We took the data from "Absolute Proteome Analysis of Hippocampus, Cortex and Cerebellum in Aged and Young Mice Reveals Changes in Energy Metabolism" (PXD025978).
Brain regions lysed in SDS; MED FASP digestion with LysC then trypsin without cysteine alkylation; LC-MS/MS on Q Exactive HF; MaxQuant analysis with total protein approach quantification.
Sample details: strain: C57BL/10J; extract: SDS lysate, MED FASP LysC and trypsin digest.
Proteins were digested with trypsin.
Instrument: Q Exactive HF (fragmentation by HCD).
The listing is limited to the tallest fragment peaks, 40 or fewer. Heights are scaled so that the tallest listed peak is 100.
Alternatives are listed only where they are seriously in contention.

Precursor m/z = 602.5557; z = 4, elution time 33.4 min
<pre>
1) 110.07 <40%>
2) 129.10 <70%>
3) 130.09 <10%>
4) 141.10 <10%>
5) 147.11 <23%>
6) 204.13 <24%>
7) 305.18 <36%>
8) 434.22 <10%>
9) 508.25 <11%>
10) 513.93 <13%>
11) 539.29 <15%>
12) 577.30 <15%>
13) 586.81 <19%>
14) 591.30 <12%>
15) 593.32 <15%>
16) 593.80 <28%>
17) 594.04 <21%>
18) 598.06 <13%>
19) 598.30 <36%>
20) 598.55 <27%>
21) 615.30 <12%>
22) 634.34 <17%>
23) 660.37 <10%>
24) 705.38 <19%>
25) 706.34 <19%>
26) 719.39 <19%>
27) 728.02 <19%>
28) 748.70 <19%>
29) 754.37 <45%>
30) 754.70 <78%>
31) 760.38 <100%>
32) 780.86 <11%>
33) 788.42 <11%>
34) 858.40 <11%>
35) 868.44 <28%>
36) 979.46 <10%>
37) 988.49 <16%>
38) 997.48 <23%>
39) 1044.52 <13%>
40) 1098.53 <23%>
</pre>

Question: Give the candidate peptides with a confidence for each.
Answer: KPAPRAPEPNNHTEYASIETGK
Conf.: confident, 99%

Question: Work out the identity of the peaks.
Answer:
| m/z | ion |
|---|---|
| 760.38 | y21+++ |
| 754.70 | b21+++ isotope |
| 129.10 | y1-H2O+ |
| 754.37 | b21+++ |
| 110.07 | immonium H |
| 598.30 | parent-NH3++++ |
| 305.18 | y3+ |
| 868.44 | y8+ |
| 598.55 | parent-NH3++++ isotope |
| 204.13 | y2+ |
| 997.48 | y9+ |
| 147.11 | y1+ |
| 1098.53 | y10+ |
| 586.81 | b11++ |
| 705.38 | y7+ |
| 728.02 | y20+++ |
| 634.34 | y6+ |
| 598.06 | parent-H2O++++ |
| 513.93 | b14+++ |
| 780.86 | y14++ |
| 434.22 | y4+ |
| 130.09 | y1-NH3+ |
| 979.46 | y9-H2O+ |

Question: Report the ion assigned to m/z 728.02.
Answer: The peak at m/z 728.02 belongs to y20+++, i.e. the last 20 residues (APRAPEPNNHTEYASIETGK), charge 3+.

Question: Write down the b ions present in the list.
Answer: b11, b14 and b21.